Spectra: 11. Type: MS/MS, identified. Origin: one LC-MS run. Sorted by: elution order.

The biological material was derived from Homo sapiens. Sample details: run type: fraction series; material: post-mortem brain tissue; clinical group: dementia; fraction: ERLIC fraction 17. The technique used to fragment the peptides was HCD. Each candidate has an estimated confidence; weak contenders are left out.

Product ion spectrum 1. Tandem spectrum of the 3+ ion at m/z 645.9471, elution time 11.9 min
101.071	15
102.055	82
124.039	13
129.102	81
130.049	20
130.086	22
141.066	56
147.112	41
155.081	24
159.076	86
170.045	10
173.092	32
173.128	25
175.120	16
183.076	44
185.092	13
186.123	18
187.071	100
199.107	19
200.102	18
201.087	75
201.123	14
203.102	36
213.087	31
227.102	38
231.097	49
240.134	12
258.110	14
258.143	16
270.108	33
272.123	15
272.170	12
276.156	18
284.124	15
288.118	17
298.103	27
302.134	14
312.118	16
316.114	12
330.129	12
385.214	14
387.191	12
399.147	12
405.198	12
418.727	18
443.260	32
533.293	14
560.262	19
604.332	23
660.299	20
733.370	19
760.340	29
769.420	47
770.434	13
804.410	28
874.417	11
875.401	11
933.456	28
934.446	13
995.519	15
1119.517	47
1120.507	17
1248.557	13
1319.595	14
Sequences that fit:
#1 GETEAEAEGEEAEAKEEK, 99%
Mods: none | Intensity explained: 56% | Source protein: Neurofilament medium polypeptide (NEFM, P07197) | Protein's organism: Homo sapiens
Explained peaks:
- 102.055: Imm-E
- 129.102: y1-H2O
- 130.086: y1-NH3
- 147.112: y1
- 159.076: a2
- 187.071: b2
- 203.102: y3++
- 258.110: internal AEG
- 258.143: y2-H2O
- 270.108: b3-H2O
- 272.123: internal AEA
- 276.156: y2
- 284.124: internal TEA-H2O
- 288.118: b3
- 298.103: internal EGE-H2O
- 302.134: internal TEA
- 312.118: internal EAE-H2O
- 316.114: internal EGE
- 330.129: internal EAE
- 387.191: y3-H2O
- 399.147: b4-H2O
- 405.198: y3
- 533.293: y4
- 560.262: y10++
- 604.332: y5
- 660.299: y12++
- 733.370: y6
- 760.340: y14++
- 804.410: y7
- 933.456: y8
- 1119.517: y10
- 1248.557: y11
- 1319.595: y12

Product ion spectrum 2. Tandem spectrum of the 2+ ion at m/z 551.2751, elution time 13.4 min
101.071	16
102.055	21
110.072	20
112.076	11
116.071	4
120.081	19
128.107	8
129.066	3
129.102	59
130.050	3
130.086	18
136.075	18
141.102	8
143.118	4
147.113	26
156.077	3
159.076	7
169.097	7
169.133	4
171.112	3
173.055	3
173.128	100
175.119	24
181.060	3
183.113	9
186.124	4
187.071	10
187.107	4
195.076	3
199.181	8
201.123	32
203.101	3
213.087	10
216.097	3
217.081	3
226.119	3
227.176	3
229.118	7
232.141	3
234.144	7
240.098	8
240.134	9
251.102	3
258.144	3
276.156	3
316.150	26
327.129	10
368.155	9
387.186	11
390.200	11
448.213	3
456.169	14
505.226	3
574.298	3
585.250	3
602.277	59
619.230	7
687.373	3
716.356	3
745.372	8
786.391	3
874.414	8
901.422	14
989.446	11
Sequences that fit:
#1 SIDAIPDNQ[Deamidated]K, 95%
Mods: deamidation on Q9 | Intensity explained: 59%
Explained peaks:
- 129.102: y1-H2O
- 130.086: y1-NH3
- 147.113: y1
- 159.076: internal DA-CO
- 173.128: a2
- 183.113: b2-H2O
- 187.071: internal DA
- 201.123: b2
- 213.087: internal PD
- 229.118: internal ID
- 258.144: y2-H2O
- 276.156: y2
- 316.150: b3
- 327.129: internal PDN
- 387.186: b4
- 390.200: y3
- 456.169: internal PDNQ[Deamidated]
- 505.226: y4
- 585.250: y5-NH3
- 602.277: y5
- 786.391: y7
- 901.422: y8

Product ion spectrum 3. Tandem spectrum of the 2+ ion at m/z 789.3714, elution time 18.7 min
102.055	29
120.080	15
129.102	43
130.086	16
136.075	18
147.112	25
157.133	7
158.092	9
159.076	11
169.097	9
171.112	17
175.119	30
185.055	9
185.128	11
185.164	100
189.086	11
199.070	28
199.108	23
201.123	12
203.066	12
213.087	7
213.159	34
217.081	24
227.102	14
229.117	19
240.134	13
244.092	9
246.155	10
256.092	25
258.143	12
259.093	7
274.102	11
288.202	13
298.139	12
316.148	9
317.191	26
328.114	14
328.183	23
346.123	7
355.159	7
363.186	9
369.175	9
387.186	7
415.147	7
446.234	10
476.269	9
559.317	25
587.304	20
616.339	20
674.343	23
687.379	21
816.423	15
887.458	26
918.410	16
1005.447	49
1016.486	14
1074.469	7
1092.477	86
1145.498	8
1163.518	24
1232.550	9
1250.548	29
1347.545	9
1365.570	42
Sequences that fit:
#1 VLDSASSEDDLEAAR, 99%
Mods: none | Intensity explained: 63% | Source protein: ADP-ribosylation factor-like protein 15 (ARL15, Q9NXU5) | Protein's organism: Homo sapiens
Explained peaks:
- 102.055: Imm-E
- 158.092: y1-NH3
- 159.076: internal SA
- 175.119: y1
- 185.055: internal DS-H2O
- 185.164: a2
- 189.086: internal SE-CO
- 199.070: internal SE-H2O
- 201.123: internal LD-CO
- 203.066: internal DS
- 213.159: b2
- 217.081: internal SE
- 229.117: internal LD
- 246.155: y2
- 256.092: internal DSA-H2O
- 274.102: internal DSA
- 298.139: internal LDS-H2O
- 316.148: internal LDS
- 317.191: y3
- 328.183: b3
- 387.186: internal LDSA
- 446.234: y4
- 559.317: y5
- 674.343: y6
- 918.410: y8
- 1005.447: y9
- 1074.469: y10-H2O
- 1092.477: y10
- 1145.498: y11-H2O
- 1163.518: y11
- 1250.548: y12
- 1365.570: y13

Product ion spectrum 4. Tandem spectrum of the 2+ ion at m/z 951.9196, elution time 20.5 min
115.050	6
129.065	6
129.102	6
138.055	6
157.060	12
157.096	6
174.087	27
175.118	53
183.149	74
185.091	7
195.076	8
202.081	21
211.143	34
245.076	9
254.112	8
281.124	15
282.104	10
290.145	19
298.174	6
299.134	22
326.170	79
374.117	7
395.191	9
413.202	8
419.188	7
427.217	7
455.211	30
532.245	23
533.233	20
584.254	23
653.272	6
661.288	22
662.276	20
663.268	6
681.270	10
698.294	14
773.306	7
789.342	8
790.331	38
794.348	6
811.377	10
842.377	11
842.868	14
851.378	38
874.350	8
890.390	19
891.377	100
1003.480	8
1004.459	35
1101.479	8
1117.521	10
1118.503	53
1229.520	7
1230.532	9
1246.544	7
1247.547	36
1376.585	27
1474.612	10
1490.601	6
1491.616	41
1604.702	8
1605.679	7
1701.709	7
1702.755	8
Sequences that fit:
#1 NSPLDEENLTQENQ[Deamidated]DR, 90%
Mods: deamidation on Q14 | Intensity explained: 79% | Source protein: Alpha-1-antichymotrypsin (SERPINA3, P01011) | Protein's organism: Homo sapiens
Explained peaks:
- 157.096: internal SP-CO
- 174.087: a2
- 175.118: y1
- 183.149: internal PL-CO
- 185.091: internal SP
- 202.081: b2
- 211.143: internal PL
- 245.076: internal DE
- 281.124: b3-H2O
- 282.104: b3-NH3
- 290.145: y2
- 298.174: internal SPL
- 299.134: b3
- 326.170: internal PLD
- 374.117: internal DEE
- 395.191: b4-NH3
- 413.202: internal SPLD
- 419.188: y3
- 455.211: internal PLDE
- 533.233: y4
- 584.254: internal PLDEE
- 662.276: y5
- 698.294: internal PLDEEN
- 773.306: y6-NH3
- 790.331: y6
- 842.377: y14-H2O++
- 842.868: y14-NH3++
- 851.378: y14++
- 874.350: y7-NH3
- 891.377: y7
- 1004.459: y8
- 1101.479: y9-NH3
- 1118.503: y9
- 1247.547: y10
- 1376.585: y11
- 1491.616: y12
- 1604.702: y13

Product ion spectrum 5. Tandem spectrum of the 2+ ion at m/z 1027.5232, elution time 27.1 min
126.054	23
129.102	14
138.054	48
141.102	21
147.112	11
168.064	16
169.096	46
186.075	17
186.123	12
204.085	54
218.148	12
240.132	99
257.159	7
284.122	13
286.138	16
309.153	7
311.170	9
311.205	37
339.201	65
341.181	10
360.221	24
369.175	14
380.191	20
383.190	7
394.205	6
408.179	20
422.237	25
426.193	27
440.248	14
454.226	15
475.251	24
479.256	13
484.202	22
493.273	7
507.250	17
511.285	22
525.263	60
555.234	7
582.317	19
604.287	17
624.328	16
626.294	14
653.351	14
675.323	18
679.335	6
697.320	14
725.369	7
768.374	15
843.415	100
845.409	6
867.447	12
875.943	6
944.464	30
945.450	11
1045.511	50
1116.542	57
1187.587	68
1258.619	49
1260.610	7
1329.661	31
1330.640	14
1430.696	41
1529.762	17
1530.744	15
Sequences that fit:
#1 ADVPAAVTAAAATTPAAEDAAAK, 99%
Mods: none | Intensity explained: 68% | Source protein: Neuromodulin (GAP43, P17677) | Protein's organism: Homo sapiens
Explained peaks:
- 129.102: y1-H2O
- 141.102: internal PA-CO
- 147.112: y1
- 169.096: internal PA
- 218.148: y2
- 240.132: internal PAA
- 286.138: b3
- 339.201: internal VPAA
- 341.181: internal TPAA
- 360.221: y4
- 369.175: internal PAAE
- 383.190: b4
- 440.248: internal PAAVT
- 454.226: b5
- 475.251: y5
- 484.202: internal PAAED
- 507.250: b6-H2O
- 511.285: internal PAAVTA
- 525.263: b6
- 555.234: internal PAAEDA
- 604.287: y6
- 624.328: b7
- 675.323: y7
- 725.369: b8
- 843.415: y9
- 867.447: b10
- 875.943: y20-H2O++
- 944.464: y10
- 1045.511: y11
- 1116.542: y12
- 1187.587: y13
- 1258.619: y14
- 1329.661: y15
- 1430.696: y16
- 1529.762: y17

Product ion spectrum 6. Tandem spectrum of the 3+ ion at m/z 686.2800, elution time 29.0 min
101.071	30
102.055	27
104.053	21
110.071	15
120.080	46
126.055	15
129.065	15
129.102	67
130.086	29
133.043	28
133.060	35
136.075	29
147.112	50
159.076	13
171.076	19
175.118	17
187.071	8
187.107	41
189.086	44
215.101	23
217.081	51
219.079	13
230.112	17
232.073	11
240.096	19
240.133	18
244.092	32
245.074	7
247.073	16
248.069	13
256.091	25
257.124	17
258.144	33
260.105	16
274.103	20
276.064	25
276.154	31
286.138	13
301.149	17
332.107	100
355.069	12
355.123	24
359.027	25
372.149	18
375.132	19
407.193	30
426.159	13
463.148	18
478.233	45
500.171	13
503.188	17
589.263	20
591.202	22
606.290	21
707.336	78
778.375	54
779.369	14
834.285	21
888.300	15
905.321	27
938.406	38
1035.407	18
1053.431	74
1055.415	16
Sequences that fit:
#1 SEDMQQDAVDC[Carbamidomethyl]ATQAMEK, 99%
Mods: carbamidomethylation on C11 | Intensity explained: 77% | Source protein: Dynein light chain 2, cytoplasmic (DYNLL2, Q96FJ2) | Protein's organism: Homo sapiens
Explained peaks:
- 101.071: Imm-Q
- 102.055: Imm-E
- 104.053: Imm-M
- 129.102: y1-H2O
- 130.086: y1-NH3
- 133.043: Imm-C(cam)
- 147.112: y1
- 159.076: internal DA-CO
- 187.071: internal DA
- 187.107: internal VD-CO
- 189.086: a2
- 215.101: internal VD
- 217.081: b2
- 219.079: internal DM-CO
- 230.112: internal TQ
- 232.073: internal C[Carbamidomethyl]A
- 244.092: internal QD
- 245.074: internal ED
- 247.073: internal DM
- 248.069: internal DC[Carbamidomethyl]-CO
- 257.124: internal QQ
- 258.144: y2-H2O
- 260.105: internal MQ
- 276.064: internal DC[Carbamidomethyl]
- 276.154: y2
- 286.138: internal DAV
- 301.149: internal ATQ
- 332.107: b3
- 372.149: internal QQD
- 375.132: internal DMQ
- 407.193: y3
- 463.148: b4
- 478.233: y4
- 503.188: internal DMQQ
- 589.263: y5-NH3
- 591.202: b5
- 606.290: y5
- 707.336: y6
- 778.375: y7
- 834.285: b7
- 888.300: b8-NH3
- 905.321: b8
- 938.406: y8
- 1035.407: y9-H2O
- 1053.431: y9

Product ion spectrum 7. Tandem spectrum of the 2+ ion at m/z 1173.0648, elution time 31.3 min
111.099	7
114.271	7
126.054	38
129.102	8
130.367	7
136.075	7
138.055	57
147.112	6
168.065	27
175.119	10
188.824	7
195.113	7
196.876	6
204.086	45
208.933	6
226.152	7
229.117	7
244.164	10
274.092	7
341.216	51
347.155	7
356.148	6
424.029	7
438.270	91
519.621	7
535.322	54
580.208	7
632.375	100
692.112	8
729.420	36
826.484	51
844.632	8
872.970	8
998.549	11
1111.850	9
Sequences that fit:
#1 VDLGSMDEEEEIATPPPPPPPK, 90%
Mods: none | Intensity explained: 58% | Source protein: Stress-induced-phosphoprotein 1 (STIP1, P31948) | Protein's organism: Homo sapiens
Explained peaks:
- 129.102: y1-H2O
- 147.112: y1
- 195.113: internal PP
- 226.152: y2-H2O
- 229.117: internal DL
- 244.164: y2
- 341.216: y3
- 438.270: y4
- 535.322: y5
- 632.375: y6
- 729.420: y7
- 826.484: y8

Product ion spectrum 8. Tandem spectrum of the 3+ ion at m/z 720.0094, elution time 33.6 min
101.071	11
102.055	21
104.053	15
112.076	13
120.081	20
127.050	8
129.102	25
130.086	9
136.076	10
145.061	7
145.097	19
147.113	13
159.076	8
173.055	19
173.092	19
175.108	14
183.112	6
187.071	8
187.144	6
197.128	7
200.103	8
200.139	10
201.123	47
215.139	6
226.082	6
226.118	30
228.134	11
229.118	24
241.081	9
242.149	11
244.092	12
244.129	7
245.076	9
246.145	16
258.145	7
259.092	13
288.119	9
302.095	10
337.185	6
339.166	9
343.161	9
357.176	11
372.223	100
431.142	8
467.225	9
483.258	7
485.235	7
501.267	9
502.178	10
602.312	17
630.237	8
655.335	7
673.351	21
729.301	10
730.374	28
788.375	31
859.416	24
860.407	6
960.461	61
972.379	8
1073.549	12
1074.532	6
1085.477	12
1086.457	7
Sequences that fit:
#1 GDEEAQVENLITAN[Deamidated]ATEPQK, 99%
Mods: deamidation on N14 | Intensity explained: 80% | Source protein: FXYD domain-containing ion transport regulator 6 (FXYD6, Q9H0Q3) | Protein's organism: Homo sapiens
Explained peaks:
- 101.071: Imm-Q
- 102.055: Imm-E
- 129.102: y1-H2O
- 130.086: y1-NH3
- 145.061: a2
- 145.097: internal TA-CO
- 147.113: y1
- 159.076: internal AN[Deamidated]-CO
- 173.055: b2
- 173.092: internal TA
- 187.071: internal AN[Deamidated]
- 187.144: internal IT-CO
- 197.128: internal IT-H2O
- 200.103: internal AQ
- 200.139: internal QV-CO
- 201.123: internal VE-CO
- 215.139: internal IT
- 226.082: internal EN-H2O
- 226.118: internal PQ
- 228.134: internal QV
- 229.118: internal VE
- 241.081: internal EE-H2O
- 244.092: internal EN
- 245.076: internal DE
- 258.145: y2-NH3
- 259.092: internal EE
- 288.119: internal TAN[Deamidated]
- 302.095: b3
- 339.166: internal QVE-H2O
- 343.161: internal VEN
- 357.176: internal QVE
- 372.223: y3
- 431.142: b4
- 483.258: y4-H2O
- 501.267: y4
- 502.178: b5
- 602.312: y5
- 630.237: b6
- 655.335: y6-H2O
- 673.351: y6
- 729.301: b7
- 788.375: y7
- 859.416: y8
- 960.461: y9
- 972.379: b9
- 1073.549: y10
- 1085.477: b10

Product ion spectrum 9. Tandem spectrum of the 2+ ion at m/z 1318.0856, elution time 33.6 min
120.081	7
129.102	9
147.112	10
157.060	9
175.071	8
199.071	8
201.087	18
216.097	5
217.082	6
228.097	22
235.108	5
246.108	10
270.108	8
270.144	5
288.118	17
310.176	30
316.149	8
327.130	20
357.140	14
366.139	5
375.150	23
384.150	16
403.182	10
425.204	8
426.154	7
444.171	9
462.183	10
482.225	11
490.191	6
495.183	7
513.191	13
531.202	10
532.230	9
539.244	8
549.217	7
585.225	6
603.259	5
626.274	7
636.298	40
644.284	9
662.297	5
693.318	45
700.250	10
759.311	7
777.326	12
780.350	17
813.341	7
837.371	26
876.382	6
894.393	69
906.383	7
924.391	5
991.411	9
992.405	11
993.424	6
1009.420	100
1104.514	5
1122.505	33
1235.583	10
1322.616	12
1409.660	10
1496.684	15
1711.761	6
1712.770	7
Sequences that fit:
#1 SSAESSLDFSQSSSLLN[Deamidated]GGSGPGGDYK, 99%
Mods: deamidation on N17 | Intensity explained: 88% | Source protein: Neurofilament medium polypeptide (NEFM, P07197) | Protein's organism: Homo sapiens
Explained peaks:
- 120.081: Imm-F
- 129.102: y1-H2O
- 147.112: y1
- 157.060: b2-H2O
- 175.071: b2
- 199.071: internal ES-H2O
- 201.087: internal AE
- 216.097: internal SQ
- 217.082: internal ES
- 228.097: b3-H2O
- 235.108: internal FS
- 246.108: b3
- 270.108: internal SAE-H2O
- 288.118: internal SAE
- 310.176: y2
- 316.149: internal SLD
- 327.130: internal PGGD
- 357.140: b4-H2O
- 375.150: b4
- 403.182: internal SSLD
- 425.204: y3
- 444.171: b5-H2O
- 462.183: b5
- 482.225: y4
- 490.191: internal PGGDY
- 531.202: b6-H2O
- 539.244: y5
- 549.217: b6
- 636.298: y6
- 644.284: b7-H2O
- 662.297: b7
- 693.318: y7
- 759.311: b8-H2O
- 777.326: b8
- 780.350: y8
- 837.371: y9
- 876.382: y10-H2O
- 894.393: y10
- 906.383: b9-H2O
- 924.391: b9
- 991.411: y11-H2O
- 992.405: y11-H2O 13C
- 1009.420: y11
- 1122.505: y12
- 1235.583: y13
- 1322.616: y14
- 1409.660: y15
- 1496.684: y16
- 1711.761: y18
- 1712.770: y18 13C

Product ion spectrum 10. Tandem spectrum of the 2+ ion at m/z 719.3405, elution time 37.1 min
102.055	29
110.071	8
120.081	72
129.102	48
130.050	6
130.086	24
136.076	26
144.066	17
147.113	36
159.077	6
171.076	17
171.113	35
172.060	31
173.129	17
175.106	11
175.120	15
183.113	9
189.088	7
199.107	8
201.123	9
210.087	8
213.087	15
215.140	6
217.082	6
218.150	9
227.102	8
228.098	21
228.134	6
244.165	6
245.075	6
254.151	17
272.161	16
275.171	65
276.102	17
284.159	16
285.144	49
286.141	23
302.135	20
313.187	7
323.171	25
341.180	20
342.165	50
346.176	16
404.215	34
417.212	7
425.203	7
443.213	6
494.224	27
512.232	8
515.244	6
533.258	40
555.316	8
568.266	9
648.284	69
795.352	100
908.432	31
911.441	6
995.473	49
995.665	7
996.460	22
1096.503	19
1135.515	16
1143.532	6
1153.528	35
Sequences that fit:
#1 [Acetyl]-EIGTSLFDEEGAK, 99%
Mods: acetylation on the N-terminus | Intensity explained: 71% | Source protein: Phosphoglycerate kinase 1 (PGK1, P00558) | Protein's organism: Homo sapiens
Explained peaks:
- 102.055: Imm-E
- 120.081: Imm-F
- 129.102: y1-H2O
- 130.086: y1-NH3
- 144.066: a1
- 147.113: y1
- 159.077: internal GT
- 171.076: internal TS-H2O
- 171.113: internal IG
- 172.060: b1
- 189.088: internal TS
- 201.123: y2-NH3
- 217.082: internal DE-CO
- 218.150: y2
- 245.075: internal DE
- 254.151: internal IGT-H2O
- 272.161: internal IGT
- 275.171: y3
- 285.144: b2
- 342.165: b3
- 404.215: y4
- 425.203: b4-H2O
- 443.213: b4
- 512.232: b5-H2O
- 515.244: y5-H2O
- 533.258: y5
- 568.266: y11-H2O++
- 648.284: y6
- 795.352: y7
- 908.432: y8
- 995.473: y9
- 1096.503: y10
- 1135.515: y11-H2O
- 1153.528: y11

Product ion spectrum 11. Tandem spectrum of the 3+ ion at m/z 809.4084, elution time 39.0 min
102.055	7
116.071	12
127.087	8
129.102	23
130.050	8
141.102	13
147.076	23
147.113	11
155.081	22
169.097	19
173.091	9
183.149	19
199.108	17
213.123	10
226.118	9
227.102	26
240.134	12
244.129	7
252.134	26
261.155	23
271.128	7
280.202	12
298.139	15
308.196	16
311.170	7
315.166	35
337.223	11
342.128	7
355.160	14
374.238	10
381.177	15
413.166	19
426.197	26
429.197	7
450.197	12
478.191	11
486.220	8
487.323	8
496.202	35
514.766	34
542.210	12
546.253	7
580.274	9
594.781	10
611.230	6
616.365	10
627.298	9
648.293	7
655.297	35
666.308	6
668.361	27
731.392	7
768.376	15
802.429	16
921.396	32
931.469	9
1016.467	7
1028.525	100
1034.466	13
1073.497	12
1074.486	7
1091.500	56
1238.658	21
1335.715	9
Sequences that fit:
#1 APAADPGPEDIGPPIPEADELLNK, 99%
Mods: none | Intensity explained: 75% | Source protein: AP-2 complex subunit alpha-1 (AP2A1, O95782) | Protein's organism: Homo sapiens
Explained peaks:
- 102.055: Imm-E
- 127.087: internal PG-CO
- 129.102: y1-H2O
- 141.102: a2
- 147.113: y1
- 155.081: internal PG
- 169.097: b2
- 199.108: internal PE-CO
- 227.102: internal PE
- 240.134: b3
- 244.129: y2-NH3
- 252.134: internal PGP
- 261.155: y2
- 298.139: internal PEA
- 308.196: internal PPI
- 311.170: b4
- 342.128: internal PED
- 355.160: internal PAAD
- 374.238: y3
- 381.177: internal PGPE
- 413.166: internal PEAD
- 426.197: b5
- 429.197: internal ADEL
- 487.323: y4
- 496.202: internal PGPED
- 514.766: y9++
- 542.210: internal PEADE
- 580.274: b7
- 616.365: y5
- 655.297: internal PEADEL
- 668.361: y12++
- 731.392: y6
- 802.429: y7
- 921.396: b10
- 931.469: y8
- 1016.467: b11-H2O
- 1028.525: y9
- 1073.497: b12-H2O
- 1091.500: b12
- 1238.658: y11
- 1335.715: y12